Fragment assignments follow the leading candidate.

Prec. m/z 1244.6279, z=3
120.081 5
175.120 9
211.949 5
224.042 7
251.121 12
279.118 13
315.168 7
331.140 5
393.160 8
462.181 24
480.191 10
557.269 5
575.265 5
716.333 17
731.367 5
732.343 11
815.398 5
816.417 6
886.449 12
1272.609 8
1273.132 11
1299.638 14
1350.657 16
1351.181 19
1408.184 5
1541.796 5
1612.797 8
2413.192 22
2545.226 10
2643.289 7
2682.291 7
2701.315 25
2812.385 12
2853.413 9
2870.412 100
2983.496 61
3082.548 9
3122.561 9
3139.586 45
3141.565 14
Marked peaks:
y1 +R 175.120
y5 716.333
y6 +V 815.398
y7 +A 886.449
b2 +MF 279.118
b3 +N 393.160
a2 251.121
Imm-F 120.081
Best match: MFNTIGVIGLGVMGSNIALNMANKGENVAVYNYTR, 0.60
Neutral mass: 3730.862 Da

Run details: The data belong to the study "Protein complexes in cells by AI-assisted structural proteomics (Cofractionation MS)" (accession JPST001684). Species: Bacillus subtilis subsp. subtilis str. 168. Recorded for this sample: strain: 168. Enzymatic digestion was performed using trypsin. MS/MS acquired on Q Exactive.